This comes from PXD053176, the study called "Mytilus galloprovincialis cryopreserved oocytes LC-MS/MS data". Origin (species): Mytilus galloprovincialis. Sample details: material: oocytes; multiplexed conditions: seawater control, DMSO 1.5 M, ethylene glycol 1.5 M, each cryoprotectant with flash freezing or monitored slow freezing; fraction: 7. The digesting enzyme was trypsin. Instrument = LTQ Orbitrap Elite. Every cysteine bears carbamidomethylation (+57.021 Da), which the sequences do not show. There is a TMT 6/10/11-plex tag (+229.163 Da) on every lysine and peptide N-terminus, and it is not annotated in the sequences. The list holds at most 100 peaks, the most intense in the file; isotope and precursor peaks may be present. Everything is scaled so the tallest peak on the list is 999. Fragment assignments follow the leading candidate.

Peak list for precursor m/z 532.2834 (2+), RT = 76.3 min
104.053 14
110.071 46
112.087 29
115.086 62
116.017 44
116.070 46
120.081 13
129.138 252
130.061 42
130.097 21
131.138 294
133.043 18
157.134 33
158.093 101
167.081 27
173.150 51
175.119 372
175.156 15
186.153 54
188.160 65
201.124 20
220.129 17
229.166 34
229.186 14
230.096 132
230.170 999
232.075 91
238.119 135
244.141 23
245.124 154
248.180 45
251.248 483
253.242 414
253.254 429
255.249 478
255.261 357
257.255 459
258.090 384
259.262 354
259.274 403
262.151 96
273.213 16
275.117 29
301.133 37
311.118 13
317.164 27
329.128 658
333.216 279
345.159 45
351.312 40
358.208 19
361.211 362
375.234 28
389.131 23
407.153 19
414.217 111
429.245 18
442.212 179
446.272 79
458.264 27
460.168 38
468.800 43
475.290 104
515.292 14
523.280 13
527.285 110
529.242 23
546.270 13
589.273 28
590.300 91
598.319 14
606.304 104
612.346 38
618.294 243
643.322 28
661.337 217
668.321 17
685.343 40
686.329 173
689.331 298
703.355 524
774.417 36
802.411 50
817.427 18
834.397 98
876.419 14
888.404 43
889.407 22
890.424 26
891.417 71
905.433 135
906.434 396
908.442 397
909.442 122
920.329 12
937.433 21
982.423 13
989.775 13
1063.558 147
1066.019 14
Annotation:
- y1+, 175.119
- y2+, 262.151
- y3+, 375.234
- y4+, 446.272
- y5+, 606.304
- y6+, 703.355
- b1+, 361.211
- b2+, 458.264
- b3+, 618.294
- b4+, 689.331
- b5+, 802.411
- y1-NH3+, 158.093
- y2-H2O+, 244.141
- y2-NH3+, 245.124
- y3-NH3+, 358.208
- y4-NH3+, 429.245
- y5-NH3+, 589.273
- y6-H2O+, 685.343
- y6-NH3+, 686.329
- a1+, 333.216
- a3+, 590.300
- a4+, 661.337
- a5+, 774.417
- p-H2O++, 523.280
- p+, 1063.558
- int PCA, 329.128
- int CAI, 345.159
- int PCAI, 442.212
- int PCAIS, 529.242
- imm M, 104.053
- imm R-NH3, 112.087
- imm C(cam), 133.043
- tag ion, 230.170
- tag reporter, 129.138
- tag reporter, 131.138
Best hit: MPCAISR 99%
Share of listed intensity explained: 47% | Bond coverage: 6 of 6 | Organism: Mytilus galloprovincialis | Measured neutral mass: 1062.552 Da | Order not fixed by the main ion series: none